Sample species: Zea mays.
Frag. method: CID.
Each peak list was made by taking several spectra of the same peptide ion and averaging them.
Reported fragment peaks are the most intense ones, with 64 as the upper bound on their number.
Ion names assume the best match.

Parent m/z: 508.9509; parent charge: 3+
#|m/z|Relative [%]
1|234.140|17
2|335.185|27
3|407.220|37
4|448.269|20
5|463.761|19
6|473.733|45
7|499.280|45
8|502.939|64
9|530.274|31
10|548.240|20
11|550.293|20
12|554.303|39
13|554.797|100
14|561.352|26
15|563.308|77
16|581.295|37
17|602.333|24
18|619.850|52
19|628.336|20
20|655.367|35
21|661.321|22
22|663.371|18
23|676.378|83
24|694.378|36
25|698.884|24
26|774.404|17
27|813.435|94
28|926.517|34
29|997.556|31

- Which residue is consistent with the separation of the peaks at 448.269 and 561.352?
  The separation is 113.083, consistent with leucine or isoleucine (L/I) at residue mass 113.084.

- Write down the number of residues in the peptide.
  14 residues long.

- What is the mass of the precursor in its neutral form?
  1523.831 Da, which is the difference m/z − 1.00728 multiplied by 3.

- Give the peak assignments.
  - 234.140: y2 +SK
- 335.185: y3 +T
- 448.269: y4 +I
- 561.352: y5 +L
- 676.378: y6 +D
- 813.435: y7 +H
- 407.220: y7²⁺
- 926.517: y8 +L
- 463.761: y8²⁺
- 997.556: y9 +A
- 499.280: y9²⁺
- 563.308: y10²⁺ +Q
- 619.850: y11²⁺ +L
- 655.367: y12²⁺ +A
- 698.884: y13²⁺ +S
- 554.303: y10-H2O²⁺
- 554.797: y10-NH3²⁺
- 581.295: b6-H2O
- 694.378: b7-H2O
- 473.733: b9-H2O²⁺
- 530.274: b10-H2O²⁺
- 502.939: p-H2O³⁺

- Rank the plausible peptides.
  QSALQALHDLITSK
Estimated probability: 0.99

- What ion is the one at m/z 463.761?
  Peak at m/z 463.761, assigned y8²⁺: the last 8 residues (LHDLITSK), charge 2+.

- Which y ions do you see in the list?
  y2, y3, y4, y5, y6, y7, y8, y9, y10, y11, y12 and y13.

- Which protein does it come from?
  Eukaryotic translation initiation factor 3 subunit A (TIF3A1, Q9XHR2), residues 24 to 37.